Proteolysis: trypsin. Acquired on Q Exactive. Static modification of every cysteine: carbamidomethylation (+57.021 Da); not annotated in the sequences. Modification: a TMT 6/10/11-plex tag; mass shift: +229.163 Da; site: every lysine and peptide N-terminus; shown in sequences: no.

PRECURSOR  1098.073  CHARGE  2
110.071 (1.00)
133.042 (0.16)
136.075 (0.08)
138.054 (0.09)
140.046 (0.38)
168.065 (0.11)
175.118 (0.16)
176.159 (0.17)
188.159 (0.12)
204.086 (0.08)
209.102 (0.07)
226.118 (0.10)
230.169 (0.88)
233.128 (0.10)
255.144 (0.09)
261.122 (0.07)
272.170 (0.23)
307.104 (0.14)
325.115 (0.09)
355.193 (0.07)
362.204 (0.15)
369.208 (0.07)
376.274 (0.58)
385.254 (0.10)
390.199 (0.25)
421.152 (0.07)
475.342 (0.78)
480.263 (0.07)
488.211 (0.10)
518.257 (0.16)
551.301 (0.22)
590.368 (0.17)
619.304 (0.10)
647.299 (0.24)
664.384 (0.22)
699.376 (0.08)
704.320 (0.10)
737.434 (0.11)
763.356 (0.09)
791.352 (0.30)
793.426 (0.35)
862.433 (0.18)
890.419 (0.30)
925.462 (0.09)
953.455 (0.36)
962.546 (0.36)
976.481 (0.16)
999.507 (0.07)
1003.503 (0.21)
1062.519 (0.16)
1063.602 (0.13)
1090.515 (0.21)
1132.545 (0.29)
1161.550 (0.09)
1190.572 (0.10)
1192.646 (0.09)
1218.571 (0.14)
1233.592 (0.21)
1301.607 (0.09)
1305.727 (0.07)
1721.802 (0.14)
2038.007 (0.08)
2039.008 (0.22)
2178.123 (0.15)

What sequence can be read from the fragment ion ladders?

The 2+ precursor ion, m/z 1098.073, has neutral mass 2194.131 Da.

y series from the C-terminal end, starting value H2O + H+ (19.018):
y1 376.274: +357.256 = K(+229.16)
y2 475.342: +99.068 = V
y3 590.368: +115.026 = D
y4 737.434: +147.066 = F
y6 962.546: +225.112 = possibly P + Q (order not shown)
y7 1063.602: +101.056 = T
y8 1192.646: +129.044 = E
y9 1305.727: +113.081 = L/I
Subtract the last y ion from the whole peptide (MH+): 889.41 = unidentified residues

Start at 1.007 (a proton) and follow the b series from the N-terminus:
b1 390.199: +389.192 = C(+57.02) with the terminal +229.16
b2 518.257: +128.058 = Q
b3 647.299: +129.042 = E
b4 704.320: +57.021 = G
b5 791.352: +87.032 = S
b6 890.419: +99.067 = V
b7 1003.503: +113.084 = L/I
b8 1132.545: +129.042 = E
b9 1233.592: +101.047 = T

That gives CQEGSVLET[gap 225.112]FDVK; these steps do not settle the rest. L stands for leucine or isoleucine, which have the same mass.

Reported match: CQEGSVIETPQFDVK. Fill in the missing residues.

Gap 225.112 -> PQ (225.111)
The whole peptide comes to 2194.135 Da, against 2194.131 measured.

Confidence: 0.99
Peak assignments:
y1	376.274
y2	475.342
y3	590.368
y4	737.434
y6	962.546
y7	1063.602
y8	1192.646
y9	1305.727
b1	390.199
b2	518.257
b3	647.299
b4	704.320
b5	791.352
b6	890.419
b7	1003.503
b8	1132.545
b9	1233.592
a1	362.204
a3	619.304
a5	763.356
int. PQFD	488.211
immonium C(cam)	133.042
tag ion	230.169